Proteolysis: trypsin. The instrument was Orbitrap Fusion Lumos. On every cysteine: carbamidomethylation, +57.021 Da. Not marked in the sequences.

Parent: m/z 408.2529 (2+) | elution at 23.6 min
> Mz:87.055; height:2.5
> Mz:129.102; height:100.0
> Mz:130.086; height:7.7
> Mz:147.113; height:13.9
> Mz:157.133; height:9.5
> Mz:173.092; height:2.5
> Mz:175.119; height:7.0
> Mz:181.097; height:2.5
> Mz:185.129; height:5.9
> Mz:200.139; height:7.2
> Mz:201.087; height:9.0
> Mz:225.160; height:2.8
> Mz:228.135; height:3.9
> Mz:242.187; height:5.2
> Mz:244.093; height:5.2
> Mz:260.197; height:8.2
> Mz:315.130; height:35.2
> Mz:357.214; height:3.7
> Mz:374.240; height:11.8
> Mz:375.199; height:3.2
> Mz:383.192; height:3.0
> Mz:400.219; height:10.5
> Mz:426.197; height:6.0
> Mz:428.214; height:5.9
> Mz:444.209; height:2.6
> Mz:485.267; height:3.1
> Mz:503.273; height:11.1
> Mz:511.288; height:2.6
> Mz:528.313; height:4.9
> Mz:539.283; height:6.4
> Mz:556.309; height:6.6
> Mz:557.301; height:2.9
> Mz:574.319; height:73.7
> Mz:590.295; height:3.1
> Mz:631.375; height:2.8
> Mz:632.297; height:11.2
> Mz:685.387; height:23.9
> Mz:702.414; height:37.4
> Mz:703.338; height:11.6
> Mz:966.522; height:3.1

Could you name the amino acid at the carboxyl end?
Lysine (K)

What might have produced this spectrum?
KLAENLK
Confidence in the match: highly likely
Other candidates: LKAENLK [less likely]
The order of two neighbouring residues is in doubt.

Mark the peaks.
87.06 (imm. N) | 129.10 (y1-H2O) | 130.09 (y1-NH3) | 147.11 (y1) | 225.16 (b2-NH3) | 242.19 (b2) | 260.20 (y2) | 315.13 (internal AEN) | 357.21 (y3-NH3) | 374.24 (y3) | 428.21 (internal LAEN) | 485.27 (y4-H2O) | 528.31 (a5) | 539.28 (b5-NH3) | 556.31 (b5) | 574.32 (y5)

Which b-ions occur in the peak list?
b2 and b5.

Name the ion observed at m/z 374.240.
The signal at m/z 374.240 corresponds to y3, namely the last 3 residues (NLK), charge 1+.